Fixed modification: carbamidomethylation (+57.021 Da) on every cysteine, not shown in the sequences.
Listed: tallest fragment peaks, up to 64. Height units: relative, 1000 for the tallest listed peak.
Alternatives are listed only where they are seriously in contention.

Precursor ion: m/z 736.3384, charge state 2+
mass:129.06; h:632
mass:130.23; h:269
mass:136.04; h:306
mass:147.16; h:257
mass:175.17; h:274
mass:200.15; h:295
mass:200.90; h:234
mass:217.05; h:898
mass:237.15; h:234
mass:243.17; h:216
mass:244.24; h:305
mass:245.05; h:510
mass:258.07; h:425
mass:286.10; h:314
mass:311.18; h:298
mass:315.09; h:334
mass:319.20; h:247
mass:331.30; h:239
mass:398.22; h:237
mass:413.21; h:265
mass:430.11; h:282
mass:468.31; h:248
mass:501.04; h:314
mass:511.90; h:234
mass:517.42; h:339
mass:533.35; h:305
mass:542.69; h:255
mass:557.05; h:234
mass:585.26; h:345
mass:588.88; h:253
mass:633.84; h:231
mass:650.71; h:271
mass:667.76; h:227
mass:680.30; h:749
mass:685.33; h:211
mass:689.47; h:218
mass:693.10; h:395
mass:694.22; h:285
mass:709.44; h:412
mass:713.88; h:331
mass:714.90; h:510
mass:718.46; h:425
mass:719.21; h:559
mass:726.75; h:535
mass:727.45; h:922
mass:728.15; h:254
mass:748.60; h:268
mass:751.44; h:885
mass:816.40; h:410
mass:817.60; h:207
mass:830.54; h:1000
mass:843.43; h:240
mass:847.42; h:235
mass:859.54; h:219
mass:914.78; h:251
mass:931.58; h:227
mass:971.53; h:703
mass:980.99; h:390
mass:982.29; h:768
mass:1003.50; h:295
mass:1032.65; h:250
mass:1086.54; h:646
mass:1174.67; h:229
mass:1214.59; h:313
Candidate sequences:
1. AGEGADGYAFSDALK (0.99)
Elemental formula: C64H94N16O24
Monoisotopic mass: 1470.6627 Da
Precursor error: -0.3 ppm
Explained intensity: 31%
Cleavages seen: 10 of 14
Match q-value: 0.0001
Neutral mass: 1470.662 Da
Fragment ions: 129.06 -> b2 | 136.04 -> imm Y | 147.16 -> y1 | 243.17 -> y2-17 | 258.07 -> b3 | 315.09 -> b4 | 331.30 -> y3 | 501.04 -> b6 | 533.35 -> y5 | 680.30 -> y6 | 727.45 -> p-18^2+ | 751.44 -> y7 | 971.53 -> y9 | 1086.54 -> y10 | 1214.59 -> y12

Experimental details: The sample under study is from Methylorubrum extorquens PA1. Experimental condition: strain: PA1; material: bacterial cells; setting: in planta (Arabidopsis thaliana phyllosphere). enzyme=trypsin. The peptide ions were fragmented by HCD; the mass spectrometer was Orbitrap Fusion. Expect fragment mass errors of up to 0.5 m/z.